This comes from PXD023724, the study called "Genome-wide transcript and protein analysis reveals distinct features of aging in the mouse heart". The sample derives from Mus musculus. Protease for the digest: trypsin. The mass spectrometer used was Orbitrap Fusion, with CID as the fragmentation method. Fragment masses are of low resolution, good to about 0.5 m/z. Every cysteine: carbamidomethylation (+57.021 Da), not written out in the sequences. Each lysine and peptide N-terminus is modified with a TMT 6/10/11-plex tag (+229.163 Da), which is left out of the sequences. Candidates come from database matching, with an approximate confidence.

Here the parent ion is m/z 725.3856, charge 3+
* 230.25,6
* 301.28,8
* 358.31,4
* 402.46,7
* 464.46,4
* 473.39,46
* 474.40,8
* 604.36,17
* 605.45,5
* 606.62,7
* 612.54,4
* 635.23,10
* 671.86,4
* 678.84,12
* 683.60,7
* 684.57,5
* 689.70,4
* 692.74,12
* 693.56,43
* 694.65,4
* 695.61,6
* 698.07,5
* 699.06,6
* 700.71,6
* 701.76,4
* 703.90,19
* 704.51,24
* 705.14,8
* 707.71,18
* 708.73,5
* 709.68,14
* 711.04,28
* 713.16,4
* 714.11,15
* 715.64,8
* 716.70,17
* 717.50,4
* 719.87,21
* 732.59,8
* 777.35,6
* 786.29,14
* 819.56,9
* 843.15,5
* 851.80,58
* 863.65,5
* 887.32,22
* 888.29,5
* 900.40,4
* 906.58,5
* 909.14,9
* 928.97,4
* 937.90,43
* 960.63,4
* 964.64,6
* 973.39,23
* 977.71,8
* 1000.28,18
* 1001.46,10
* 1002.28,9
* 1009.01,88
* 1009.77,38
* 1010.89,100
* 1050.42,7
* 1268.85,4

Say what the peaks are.
863.65: y5
977.71: y6 +N
606.62: y8^2 +SF
1268.85: y9 +G
635.23: y9^2
678.84: y10^2 +S
786.29: y12^2 +QS
887.32: y14^2 +AM
937.90: y15^2 +T
301.28: b1 +A
402.46: b2 +T
604.36: b4 +AM
732.59: b5 +Q
819.56: b6 +S
906.58: b7 +S
1050.42: b9 +GS
358.31: y1-18
612.54: y3-17
960.63: y6-17
704.51: a5
473.39: y2 or b3
851.80: y13^2 or b14^2
719.87: parent-18^3
605.45: b4 isotope

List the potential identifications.
ATAMQSSGSFNYARPK
Certainty: almost certain, 99%
Not ruled out: nothing close